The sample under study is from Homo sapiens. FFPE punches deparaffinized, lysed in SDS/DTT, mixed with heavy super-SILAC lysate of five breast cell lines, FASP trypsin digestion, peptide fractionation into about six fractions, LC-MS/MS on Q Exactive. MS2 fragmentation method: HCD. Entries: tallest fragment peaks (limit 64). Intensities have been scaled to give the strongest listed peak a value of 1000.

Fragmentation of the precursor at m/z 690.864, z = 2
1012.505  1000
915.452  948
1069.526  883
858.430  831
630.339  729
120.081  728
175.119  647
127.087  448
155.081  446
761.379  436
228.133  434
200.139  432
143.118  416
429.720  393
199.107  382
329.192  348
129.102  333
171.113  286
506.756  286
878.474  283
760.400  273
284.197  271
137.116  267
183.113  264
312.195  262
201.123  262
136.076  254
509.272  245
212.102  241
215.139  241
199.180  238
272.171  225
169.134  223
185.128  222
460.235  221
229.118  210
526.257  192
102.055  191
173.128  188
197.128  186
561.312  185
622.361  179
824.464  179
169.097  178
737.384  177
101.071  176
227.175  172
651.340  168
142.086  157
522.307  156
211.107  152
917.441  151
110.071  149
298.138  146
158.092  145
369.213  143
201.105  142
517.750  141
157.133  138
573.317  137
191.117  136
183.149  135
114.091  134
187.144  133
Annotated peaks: 114.091: a1, 127.087: int. GP-28, 142.086: b1, 155.081: int. GP, 158.092: y1-17, 171.113: a2, 175.119: y1, 199.107: b2, 212.102: int. GPG, 228.133: int. GLG, 272.171: y2, 284.197: a3, 312.195: b3, 329.192: y3, 369.213: b4, 429.720: y8^2+, 460.235: y4, 506.756: y10^2+, 573.317: y5, 630.339: y6, 761.379: y7, 858.430: y8, 915.452: y9, 1012.505: y10, 1069.526: y11
Leading candidate: (ac)-VGLGPGPMGLMGPR
Reliability: 0.99
Molecular formula: C60H101N17O16S2; Theoretical neutral mass: 1379.7054 Da; Intensity explained: 55%; Cleavages seen: 13 of 13; From protein: Collagen alpha-2(I) chain (COL1A2, P08123); Taxon: Homo sapiens; Measured neutral mass: 1379.713 Da; Residues whose order the peaks leave open: none